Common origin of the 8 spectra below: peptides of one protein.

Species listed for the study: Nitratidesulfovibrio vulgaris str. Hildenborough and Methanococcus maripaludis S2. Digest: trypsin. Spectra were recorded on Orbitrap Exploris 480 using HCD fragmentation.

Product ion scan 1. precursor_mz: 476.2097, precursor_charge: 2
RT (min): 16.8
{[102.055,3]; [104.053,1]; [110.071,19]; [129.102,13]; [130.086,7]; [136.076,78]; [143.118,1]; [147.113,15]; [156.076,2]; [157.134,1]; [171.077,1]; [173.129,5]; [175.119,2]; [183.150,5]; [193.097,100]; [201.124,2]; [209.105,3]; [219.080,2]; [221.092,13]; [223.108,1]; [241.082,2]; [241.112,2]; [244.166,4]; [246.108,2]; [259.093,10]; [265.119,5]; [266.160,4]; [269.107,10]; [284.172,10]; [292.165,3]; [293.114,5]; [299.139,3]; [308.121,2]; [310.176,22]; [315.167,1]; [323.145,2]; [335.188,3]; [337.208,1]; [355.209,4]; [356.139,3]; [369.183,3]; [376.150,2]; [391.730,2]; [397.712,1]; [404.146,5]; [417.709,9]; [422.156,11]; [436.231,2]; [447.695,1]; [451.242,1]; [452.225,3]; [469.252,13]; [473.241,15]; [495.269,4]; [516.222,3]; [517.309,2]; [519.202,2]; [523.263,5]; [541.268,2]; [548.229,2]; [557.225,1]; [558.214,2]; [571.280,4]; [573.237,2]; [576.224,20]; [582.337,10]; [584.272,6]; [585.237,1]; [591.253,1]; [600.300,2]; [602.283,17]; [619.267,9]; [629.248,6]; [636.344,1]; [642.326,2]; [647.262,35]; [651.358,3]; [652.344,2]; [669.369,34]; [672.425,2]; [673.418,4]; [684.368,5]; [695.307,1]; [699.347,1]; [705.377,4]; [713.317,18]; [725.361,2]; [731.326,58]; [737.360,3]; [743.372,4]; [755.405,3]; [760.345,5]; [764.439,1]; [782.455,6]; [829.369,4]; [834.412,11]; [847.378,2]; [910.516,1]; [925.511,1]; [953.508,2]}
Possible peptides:
* GYEEYYK 99%
Peak assignments: 102.055: Imm-E, 129.102: y1-H2O, 130.086: y1-NH3, 136.076: Imm-Y, 147.113: y1, 193.097: a2, 221.092: b2, 241.082: internal EE-H2O, 259.093: internal EE, 265.119: internal YE-CO, 292.165: y2-H2O, 293.114: internal YE, 310.176: y2, 404.146: internal YEE-H2O, 422.156: internal YEE, 447.695: y6++, 473.241: y3, 584.272: y4-H2O, 602.283: y4, 713.317: y5-H2O, 731.326: y5

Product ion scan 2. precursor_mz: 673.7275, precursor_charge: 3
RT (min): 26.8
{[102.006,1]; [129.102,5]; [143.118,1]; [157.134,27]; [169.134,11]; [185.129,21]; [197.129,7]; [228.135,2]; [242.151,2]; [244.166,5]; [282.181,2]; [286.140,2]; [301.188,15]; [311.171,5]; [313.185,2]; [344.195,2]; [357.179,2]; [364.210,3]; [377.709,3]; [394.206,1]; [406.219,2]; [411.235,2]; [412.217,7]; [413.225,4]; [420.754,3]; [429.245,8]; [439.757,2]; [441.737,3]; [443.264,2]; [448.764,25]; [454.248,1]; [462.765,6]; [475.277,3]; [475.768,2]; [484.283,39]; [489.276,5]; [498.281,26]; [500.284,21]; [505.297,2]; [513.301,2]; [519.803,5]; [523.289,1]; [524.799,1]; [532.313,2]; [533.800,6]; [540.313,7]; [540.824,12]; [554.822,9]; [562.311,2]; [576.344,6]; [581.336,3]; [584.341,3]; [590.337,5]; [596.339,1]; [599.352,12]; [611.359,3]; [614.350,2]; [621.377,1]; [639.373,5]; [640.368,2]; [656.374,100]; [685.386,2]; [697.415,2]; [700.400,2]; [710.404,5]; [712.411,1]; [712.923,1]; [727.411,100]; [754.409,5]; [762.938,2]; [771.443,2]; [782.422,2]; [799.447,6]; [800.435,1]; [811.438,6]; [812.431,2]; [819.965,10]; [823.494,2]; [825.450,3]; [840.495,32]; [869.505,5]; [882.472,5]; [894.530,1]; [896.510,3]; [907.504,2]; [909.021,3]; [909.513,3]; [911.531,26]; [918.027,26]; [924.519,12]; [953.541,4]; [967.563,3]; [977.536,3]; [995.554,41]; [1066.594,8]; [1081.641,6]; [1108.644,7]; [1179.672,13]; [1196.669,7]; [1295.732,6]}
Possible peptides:
* LAPVNTKVDGIAIAGVAQGPK 99%
Peak assignments: 129.102: y1-H2O, 157.134: a2, 169.134: internal PV-CO, 185.129: b2, 197.129: internal PV, 228.135: internal AGV, 242.151: internal GIA, 244.166: y2, 282.181: b3, 286.140: internal DGI, 301.188: y3, 311.171: internal PVN, 313.185: internal AIAG, 344.195: internal NTK, 357.179: internal DGIA, 364.210: y8++, 411.235: y4-H2O, 412.217: y4-NH3, 420.754: y9++, 429.245: y4, 443.264: internal VNTK, 489.276: b10-H2O++, 498.281: b10++, 500.284: y5, 540.313: internal PVNTK, 554.822: b11++, 581.336: b12-H2O++, 590.337: b12++, 596.339: b6, 599.352: y6, 639.373: y14-H2O++, 656.374: y7, 712.411: y15++, 727.411: y8, 762.938: y16++, 819.965: y17++, 823.494: b8, 840.495: y9, 869.505: y18++, 909.021: y19-H2O++, 909.513: y19-NH3++, 911.531: y10, 918.027: y19++, 953.541: y20++, 967.563: a10, 977.536: b10-H2O, 995.554: b10, 1081.641: y12, 1108.644: b11, 1179.672: b12, 1196.669: y13, 1295.732: y14

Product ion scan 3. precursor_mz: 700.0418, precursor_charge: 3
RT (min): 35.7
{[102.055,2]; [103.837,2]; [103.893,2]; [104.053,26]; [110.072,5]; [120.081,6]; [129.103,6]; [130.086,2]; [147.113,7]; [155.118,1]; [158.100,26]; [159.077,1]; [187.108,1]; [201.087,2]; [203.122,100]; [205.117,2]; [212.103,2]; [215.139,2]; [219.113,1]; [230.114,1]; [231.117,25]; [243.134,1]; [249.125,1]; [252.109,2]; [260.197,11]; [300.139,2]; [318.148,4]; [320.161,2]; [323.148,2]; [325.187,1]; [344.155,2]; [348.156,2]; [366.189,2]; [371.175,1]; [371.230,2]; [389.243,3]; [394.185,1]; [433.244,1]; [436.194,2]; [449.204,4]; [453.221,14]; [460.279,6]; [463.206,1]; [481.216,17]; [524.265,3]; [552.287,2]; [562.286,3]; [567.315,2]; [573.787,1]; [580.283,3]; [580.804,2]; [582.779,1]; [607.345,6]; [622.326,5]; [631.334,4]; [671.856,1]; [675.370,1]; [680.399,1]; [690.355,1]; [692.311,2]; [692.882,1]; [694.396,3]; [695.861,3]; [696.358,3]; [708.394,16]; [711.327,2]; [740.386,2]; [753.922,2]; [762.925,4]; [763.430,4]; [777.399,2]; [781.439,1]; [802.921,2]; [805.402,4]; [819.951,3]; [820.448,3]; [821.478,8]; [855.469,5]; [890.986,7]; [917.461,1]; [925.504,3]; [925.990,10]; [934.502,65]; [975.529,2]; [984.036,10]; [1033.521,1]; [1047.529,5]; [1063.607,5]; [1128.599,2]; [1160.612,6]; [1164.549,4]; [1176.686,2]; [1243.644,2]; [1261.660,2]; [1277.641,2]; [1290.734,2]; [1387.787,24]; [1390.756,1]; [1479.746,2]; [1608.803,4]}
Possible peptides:
* MVSAANHPNIELITFAEIK 99%
Peak assignments: 102.055: Imm-E, 104.053: Imm-M, 110.072: Imm-H, 120.081: Imm-F, 129.103: y1-H2O, 130.086: y1-NH3, 147.113: y1, 159.077: internal SA, 187.108: internal VS, 201.087: internal AE, 203.122: a2, 212.103: internal PN, 215.139: internal IT, 219.113: internal FA, 230.114: internal SAA, 231.117: b2, 243.134: internal IE, 249.125: internal TF, 252.109: internal NH, 260.197: y2, 300.139: b3-H2O, 318.148: b3, 320.161: internal TFA, 323.148: internal ANH, 325.187: internal PNI, 344.155: internal SAAN, 348.156: internal FAE, 371.175: b4-H2O, 371.230: y3-H2O, 389.243: y3, 394.185: internal AANH, 433.244: internal ITFA, 449.204: internal TFAE, 460.279: y4, 463.206: internal NHPN, 567.315: internal PNIEL, 582.779: b11++, 607.345: y5, 680.399: internal PNIELI, 694.396: y12++, 695.861: b13++, 696.358: b13++ isotope, 708.394: y6, 711.327: b7, 753.922: y13-H2O++, 762.925: y13++, 763.430: y13++ isotope, 819.951: y14++, 820.448: y14++ isotope, 821.478: y7, 855.469: y15++, 890.986: y16++, 925.504: y17-H2O++, 925.990: y17-NH3++, 934.502: y17++, 975.529: y18-NH3++, 984.036: y18++, 1063.607: y9, 1164.549: b11, 1176.686: y10, 1277.641: b12, 1290.734: y11, 1387.787: y12

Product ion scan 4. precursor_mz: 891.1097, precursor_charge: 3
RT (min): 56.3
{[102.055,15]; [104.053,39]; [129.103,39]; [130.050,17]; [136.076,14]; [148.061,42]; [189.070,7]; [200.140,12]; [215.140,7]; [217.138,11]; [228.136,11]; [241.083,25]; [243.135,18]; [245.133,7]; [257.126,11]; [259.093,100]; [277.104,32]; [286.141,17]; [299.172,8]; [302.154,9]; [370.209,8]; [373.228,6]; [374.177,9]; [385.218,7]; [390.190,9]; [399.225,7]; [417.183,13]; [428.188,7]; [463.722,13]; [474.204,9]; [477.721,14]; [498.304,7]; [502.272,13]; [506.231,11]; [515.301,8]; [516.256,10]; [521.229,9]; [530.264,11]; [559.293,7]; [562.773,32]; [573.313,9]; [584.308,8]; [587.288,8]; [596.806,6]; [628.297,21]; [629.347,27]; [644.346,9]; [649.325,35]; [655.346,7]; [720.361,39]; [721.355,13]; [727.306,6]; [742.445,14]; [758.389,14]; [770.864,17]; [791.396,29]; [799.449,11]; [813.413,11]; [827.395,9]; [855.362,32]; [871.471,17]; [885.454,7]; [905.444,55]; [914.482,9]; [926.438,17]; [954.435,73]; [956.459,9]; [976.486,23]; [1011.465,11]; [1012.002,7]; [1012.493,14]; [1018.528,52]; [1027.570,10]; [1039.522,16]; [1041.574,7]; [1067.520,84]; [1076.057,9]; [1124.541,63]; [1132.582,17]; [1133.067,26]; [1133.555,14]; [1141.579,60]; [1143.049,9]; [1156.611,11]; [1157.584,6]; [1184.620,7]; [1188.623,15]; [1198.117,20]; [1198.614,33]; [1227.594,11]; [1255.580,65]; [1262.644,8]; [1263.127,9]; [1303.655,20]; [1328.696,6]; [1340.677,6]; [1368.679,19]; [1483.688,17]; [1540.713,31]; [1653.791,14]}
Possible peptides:
* YYRDEQVIGMIDGILNAAKMLEE 99%
Peak assignments: 102.055: Imm-E, 104.053: Imm-M, 130.050: y1-H2O, 136.076: Imm-Y, 148.061: y1, 189.070: internal GM, 200.140: internal AK, 215.140: internal LE-CO, 217.138: internal MI-CO, 228.136: internal QV, 243.135: internal LE, 245.133: internal MI, 257.126: internal NAA, 259.093: y2-H2O, 277.104: y2, 286.141: internal IDG, 299.172: internal LNA, 302.154: internal IGM, 370.209: internal LNAA, 373.228: internal KML, 374.177: internal MLE, 385.218: internal NAAK, 390.190: y3, 399.225: internal IDGI, 417.183: internal GMID, 428.188: b6++, 477.721: b7++, 502.272: internal KMLE, 521.229: y4, 562.773: b9++, 628.297: b10++, 649.325: y5, 720.361: y6, 727.306: b5, 770.864: b13++, 791.396: y7, 827.395: b14++, 855.362: b6, 905.444: y8, 926.438: a7, 954.435: b7, 976.486: b17++, 1012.002: b18++, 1018.528: y9, 1039.522: a8, 1067.520: b8, 1076.057: b19++, 1124.541: b9, 1132.582: b20-H2O++, 1133.067: b20-NH3++, 1141.579: b20++, 1188.623: y11, 1198.117: b21++, 1198.614: b21++ isotope, 1227.594: a10, 1255.580: b10, 1262.644: b22++, 1303.655: y12, 1340.677: a11, 1368.679: b11, 1483.688: b12, 1540.713: b13, 1653.791: b14

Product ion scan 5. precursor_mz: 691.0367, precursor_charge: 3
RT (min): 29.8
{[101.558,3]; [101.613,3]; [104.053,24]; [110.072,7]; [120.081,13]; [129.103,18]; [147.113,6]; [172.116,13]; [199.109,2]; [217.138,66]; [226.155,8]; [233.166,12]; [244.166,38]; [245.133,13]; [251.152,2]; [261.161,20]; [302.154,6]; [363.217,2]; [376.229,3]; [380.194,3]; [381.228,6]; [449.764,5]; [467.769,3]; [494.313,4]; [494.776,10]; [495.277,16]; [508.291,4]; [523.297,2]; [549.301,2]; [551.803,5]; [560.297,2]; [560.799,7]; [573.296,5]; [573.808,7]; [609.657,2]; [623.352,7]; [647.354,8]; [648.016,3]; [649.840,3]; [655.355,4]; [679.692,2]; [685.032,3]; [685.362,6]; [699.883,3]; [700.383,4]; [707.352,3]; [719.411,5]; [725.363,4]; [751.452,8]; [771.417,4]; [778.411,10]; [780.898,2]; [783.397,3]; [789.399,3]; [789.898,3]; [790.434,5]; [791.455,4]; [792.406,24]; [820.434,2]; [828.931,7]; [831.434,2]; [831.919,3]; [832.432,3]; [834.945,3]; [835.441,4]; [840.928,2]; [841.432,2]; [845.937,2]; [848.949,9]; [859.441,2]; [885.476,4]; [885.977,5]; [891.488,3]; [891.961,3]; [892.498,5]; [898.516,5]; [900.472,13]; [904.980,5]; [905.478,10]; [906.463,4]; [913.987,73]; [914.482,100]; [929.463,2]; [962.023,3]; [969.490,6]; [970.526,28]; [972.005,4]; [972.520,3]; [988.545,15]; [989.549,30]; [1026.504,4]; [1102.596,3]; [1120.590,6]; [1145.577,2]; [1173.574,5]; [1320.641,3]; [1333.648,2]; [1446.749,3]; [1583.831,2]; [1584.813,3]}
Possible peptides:
* MLGIDRGPEGFFKELHPK 99%
Peak assignments: 104.053: Imm-M, 110.072: Imm-H, 120.081: Imm-F, 129.103: y1-H2O, 147.113: y1, 217.138: a2, 226.155: y2-H2O, 244.166: y2, 245.133: b2, 251.152: internal LH, 302.154: b3, 363.217: y3-H2O, 376.229: y6++, 380.194: internal ELH, 381.228: y3, 449.764: y7++, 494.313: y4, 508.291: internal KELH, 523.297: y8++, 551.803: y9++, 609.657: y16+++, 623.352: y5, 647.354: y17+++, 685.032: prec-H2O+++, 685.362: prec-NH3+++, 751.452: y6, 771.417: y13++, 789.399: b14++, 789.898: b14++ isotope, 828.931: y14++, 845.937: b15++, 885.476: y15++, 885.977: y15++ isotope, 898.516: y7, 904.980: y16-H2O++, 905.478: y16-NH3++, 913.987: y16++, 914.482: b16++, 962.023: y17-NH3++, 969.490: b9, 970.526: y17++, 1026.504: b10, 1102.596: y9, 1145.577: a11, 1173.574: b11, 1320.641: b12

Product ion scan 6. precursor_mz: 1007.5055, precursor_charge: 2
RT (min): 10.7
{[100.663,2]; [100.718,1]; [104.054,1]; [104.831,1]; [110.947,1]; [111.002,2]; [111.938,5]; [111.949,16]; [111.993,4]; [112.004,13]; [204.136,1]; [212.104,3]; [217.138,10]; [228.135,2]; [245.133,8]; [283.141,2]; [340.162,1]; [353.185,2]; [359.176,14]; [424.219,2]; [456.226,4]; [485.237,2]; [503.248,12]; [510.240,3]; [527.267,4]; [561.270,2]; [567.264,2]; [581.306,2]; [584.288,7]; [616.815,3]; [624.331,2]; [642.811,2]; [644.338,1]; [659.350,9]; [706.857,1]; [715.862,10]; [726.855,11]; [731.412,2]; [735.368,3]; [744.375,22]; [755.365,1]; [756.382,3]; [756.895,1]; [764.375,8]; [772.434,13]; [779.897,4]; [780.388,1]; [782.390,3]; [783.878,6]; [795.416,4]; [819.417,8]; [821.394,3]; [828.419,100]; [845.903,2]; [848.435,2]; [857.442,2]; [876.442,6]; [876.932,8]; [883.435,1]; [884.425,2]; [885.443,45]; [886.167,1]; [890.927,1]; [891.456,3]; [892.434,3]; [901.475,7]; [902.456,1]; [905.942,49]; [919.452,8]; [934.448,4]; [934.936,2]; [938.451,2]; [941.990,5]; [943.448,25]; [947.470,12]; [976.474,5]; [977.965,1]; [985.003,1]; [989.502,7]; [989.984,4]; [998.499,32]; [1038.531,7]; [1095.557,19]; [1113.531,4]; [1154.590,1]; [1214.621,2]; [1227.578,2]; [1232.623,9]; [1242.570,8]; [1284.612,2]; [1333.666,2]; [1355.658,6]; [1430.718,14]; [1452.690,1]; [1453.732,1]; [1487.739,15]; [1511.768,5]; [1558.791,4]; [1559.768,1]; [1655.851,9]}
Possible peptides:
* MINPAGPTHGHEIRPSDGK 99%
Peak assignments: 104.054: Imm-M, 204.136: y2, 212.104: internal NP, 217.138: a2, 228.135: internal IN, 245.133: b2, 283.141: internal NPA, 340.162: internal NPAG, 359.176: b3, 424.219: internal PAGPT, 456.226: b4, 485.237: y5-H2O, 503.248: y5, 510.240: b5-NH3, 527.267: b5, 567.264: b6-NH3, 584.288: b6, 616.815: y11++, 659.350: y6, 706.857: y13-H2O++, 715.862: y13++, 735.368: y14-H2O++, 744.375: y14++, 756.382: b14++, 764.375: b8-H2O, 772.434: y7, 779.897: y15++, 782.390: b8, 819.417: y16-H2O++, 828.419: y16++, 848.435: b16++, 876.442: y17-H2O++, 876.932: y17-NH3++, 885.443: y17++, 891.456: a9, 901.475: y8, 905.942: b17++, 919.452: b9, 934.448: b18++, 941.990: y18++, 976.474: b10, 998.499: prec-H2O++, 1038.531: y9, 1095.557: y10, 1113.531: b11, 1214.621: y11-H2O, 1232.623: y11, 1242.570: b12, 1333.666: y12, 1355.658: b13, 1430.718: y13, 1487.739: y14, 1511.768: b14, 1558.791: y15, 1655.851: y16

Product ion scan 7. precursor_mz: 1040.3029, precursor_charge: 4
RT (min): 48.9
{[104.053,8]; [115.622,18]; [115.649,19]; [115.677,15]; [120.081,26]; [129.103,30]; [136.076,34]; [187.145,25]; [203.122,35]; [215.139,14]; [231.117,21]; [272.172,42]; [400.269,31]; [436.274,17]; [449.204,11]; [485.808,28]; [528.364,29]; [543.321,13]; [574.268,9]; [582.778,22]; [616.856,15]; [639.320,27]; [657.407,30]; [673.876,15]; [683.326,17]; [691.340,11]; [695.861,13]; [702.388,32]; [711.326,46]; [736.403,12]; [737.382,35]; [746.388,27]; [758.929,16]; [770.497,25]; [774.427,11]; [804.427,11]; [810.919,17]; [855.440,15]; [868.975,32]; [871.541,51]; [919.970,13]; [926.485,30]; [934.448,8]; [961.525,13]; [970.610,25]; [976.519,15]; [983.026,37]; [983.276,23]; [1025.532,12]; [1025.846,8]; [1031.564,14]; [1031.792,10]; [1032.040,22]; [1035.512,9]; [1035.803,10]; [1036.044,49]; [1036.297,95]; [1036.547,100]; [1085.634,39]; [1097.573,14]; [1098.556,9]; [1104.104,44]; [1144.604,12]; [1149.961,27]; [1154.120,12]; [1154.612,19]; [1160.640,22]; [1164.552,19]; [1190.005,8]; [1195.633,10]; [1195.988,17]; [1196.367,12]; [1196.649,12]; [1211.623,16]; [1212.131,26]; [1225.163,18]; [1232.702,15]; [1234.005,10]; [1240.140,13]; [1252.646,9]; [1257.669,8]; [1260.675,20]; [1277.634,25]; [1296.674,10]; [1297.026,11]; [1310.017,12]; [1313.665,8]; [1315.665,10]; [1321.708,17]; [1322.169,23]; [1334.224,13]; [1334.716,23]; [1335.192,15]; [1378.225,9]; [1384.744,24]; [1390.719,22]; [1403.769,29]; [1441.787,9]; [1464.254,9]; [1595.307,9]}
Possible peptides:
* MVSAANHPNIELITFAEIKNIDGYIGNFDVTLEKKPR 99%
Peak assignments: 104.053: Imm-M, 120.081: Imm-F, 136.076: Imm-Y, 187.145: internal IT-CO, 203.122: a2, 215.139: internal IT, 231.117: b2, 272.172: y2, 400.269: y3, 436.274: y7++, 449.204: internal TFAE, 485.808: y8++, 528.364: y4, 543.321: y9++, 574.268: b6, 582.778: b11++, 616.856: y10++, 639.320: b12++, 657.407: y5, 673.876: y11++, 695.861: b13++, 702.388: y12++, 711.326: b7, 736.403: y19+++, 737.382: b14-H2O++, 746.388: b14++, 758.929: y13++, 770.497: y6, 810.919: b15-H2O++, 855.440: b16++, 868.975: y15++, 871.541: y7, 919.970: b17++, 926.485: y16++, 970.610: y8, 983.026: y17++, 1032.040: b19-NH3++, 1035.512: b10, 1035.803: prec-H2O++++, 1036.044: prec-NH3++++, 1036.297: prec-NH3++++ isotope, 1036.547: prec-NH3++++ 2nd isotope, 1085.634: y9, 1097.573: b20++, 1104.104: y19++, 1149.961: y30+++, 1154.120: b21++, 1154.612: b21++ isotope, 1160.640: y20++, 1164.552: b11, 1211.623: b22++, 1212.131: b22++ isotope, 1225.163: y21++, 1232.702: y10, 1240.140: b23++, 1260.675: y22++, 1277.634: b12, 1310.017: y35+++, 1334.224: y23++, 1334.716: y23++ isotope, 1378.225: b25++, 1384.744: y24++, 1390.719: b13, 1403.769: y12

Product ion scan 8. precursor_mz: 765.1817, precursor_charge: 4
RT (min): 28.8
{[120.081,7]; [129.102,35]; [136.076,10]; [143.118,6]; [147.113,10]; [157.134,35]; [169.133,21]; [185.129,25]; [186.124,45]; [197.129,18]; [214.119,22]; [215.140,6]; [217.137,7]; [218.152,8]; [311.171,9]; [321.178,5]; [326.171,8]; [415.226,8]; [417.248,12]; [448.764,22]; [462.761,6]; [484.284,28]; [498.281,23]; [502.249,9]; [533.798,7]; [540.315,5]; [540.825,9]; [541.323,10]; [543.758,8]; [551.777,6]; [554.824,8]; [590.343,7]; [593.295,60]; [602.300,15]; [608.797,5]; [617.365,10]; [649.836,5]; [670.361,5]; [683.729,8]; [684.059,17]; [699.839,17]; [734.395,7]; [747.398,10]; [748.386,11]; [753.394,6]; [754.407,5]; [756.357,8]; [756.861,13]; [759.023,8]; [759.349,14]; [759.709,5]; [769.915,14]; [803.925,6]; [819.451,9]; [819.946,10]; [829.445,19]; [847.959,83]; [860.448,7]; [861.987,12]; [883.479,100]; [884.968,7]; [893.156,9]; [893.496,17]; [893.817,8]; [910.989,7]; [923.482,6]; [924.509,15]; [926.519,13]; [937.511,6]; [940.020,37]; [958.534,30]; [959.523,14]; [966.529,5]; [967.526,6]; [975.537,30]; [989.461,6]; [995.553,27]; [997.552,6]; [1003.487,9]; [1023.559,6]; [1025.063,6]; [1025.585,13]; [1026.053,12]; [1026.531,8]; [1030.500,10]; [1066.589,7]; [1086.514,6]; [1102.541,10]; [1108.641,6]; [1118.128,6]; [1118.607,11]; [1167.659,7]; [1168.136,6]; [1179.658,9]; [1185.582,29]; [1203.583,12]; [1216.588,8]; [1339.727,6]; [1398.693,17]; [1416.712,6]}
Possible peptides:
* LAPVNTKVDGIAIAGVAQGPKDIPDTVAQAK 99%
Peak assignments: 129.102: y1-H2O, 147.113: y1, 157.134: a2, 169.133: internal PV-CO, 185.129: b2, 186.124: internal VN-CO, 197.129: internal PV, 214.119: internal VN, 218.152: y2, 311.171: internal PVN, 326.171: internal DIP, 415.226: y8++, 417.248: y4, 462.761: y9-H2O++, 498.281: b10++, 540.315: internal PVNTK, 554.824: b11++, 590.343: b12++, 617.365: y6, 670.361: y13++, 734.395: y14++, 769.915: y15++, 819.451: y16++, 819.946: y16++ isotope, 829.445: y8, 847.959: y17++, 883.479: y18++, 893.156: y27+++, 893.496: y27+++ isotope, 924.509: y9-H2O, 940.020: y19++, 958.534: y29+++, 966.529: y20-H2O++, 975.537: y20++, 995.553: b10, 1023.559: y21-NH3++, 1108.641: b11, 1339.727: y13

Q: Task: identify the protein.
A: H(2)/formate:CoB-CoM heterodisulfide,ferredoxin reductase subunit A (hdrA, Q6LWL2, Methanococcus maripaludis).

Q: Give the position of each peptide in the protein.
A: MVSAANHPNIELITFAEIK (203-221), MVSAANHPNIELITFAEIKNIDGYIGNFDVTLEKKPR (203-239), MINPAGPTHGHEIRPSDGK (358-376), GYEEYYK (436-442), MLGIDRGPEGFFKELHPK (507-524), LAPVNTKVDGIAIAGVAQGPK (525-545), LAPVNTKVDGIAIAGVAQGPKDIPDTVAQAK (525-555), YYRDEQVIGMIDGILNAAKMLEE (636-658).

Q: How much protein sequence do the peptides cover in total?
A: Sequence coverage is 21% (135 of 658 residues).